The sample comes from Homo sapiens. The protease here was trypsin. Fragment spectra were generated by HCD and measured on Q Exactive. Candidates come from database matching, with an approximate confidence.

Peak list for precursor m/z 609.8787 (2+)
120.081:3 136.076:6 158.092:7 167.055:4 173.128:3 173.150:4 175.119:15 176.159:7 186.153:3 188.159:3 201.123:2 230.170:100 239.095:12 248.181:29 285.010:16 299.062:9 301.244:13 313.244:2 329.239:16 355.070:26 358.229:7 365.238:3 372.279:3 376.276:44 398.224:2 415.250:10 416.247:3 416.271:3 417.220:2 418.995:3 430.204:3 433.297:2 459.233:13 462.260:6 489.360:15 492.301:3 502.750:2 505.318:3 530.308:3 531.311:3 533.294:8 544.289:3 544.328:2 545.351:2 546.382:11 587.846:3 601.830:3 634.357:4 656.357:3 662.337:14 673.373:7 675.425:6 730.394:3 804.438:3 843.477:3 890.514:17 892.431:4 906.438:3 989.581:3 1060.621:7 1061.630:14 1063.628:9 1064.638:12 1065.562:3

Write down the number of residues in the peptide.
Length: 7 residues.

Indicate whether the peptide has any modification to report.
Reportable modification: yes; a TMT 6/10/11-plex tag on the N-terminus and a TMT 6/10/11-plex tag on K7.

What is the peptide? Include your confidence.
[+229.1629]-VSQEGLK[+229.1629] (confidence 0.99)

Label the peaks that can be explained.
230.170 cleaved tag
376.276 y1+
890.514 y6+
329.239 b1+
489.360 y2+
301.244 a1+
546.382 y3+
673.373 b4+
675.425 y4+
416.271 b2+
843.477 b6+
730.394 b5+
544.328 b3+

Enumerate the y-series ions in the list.
y1, y2, y3, y4 and y6.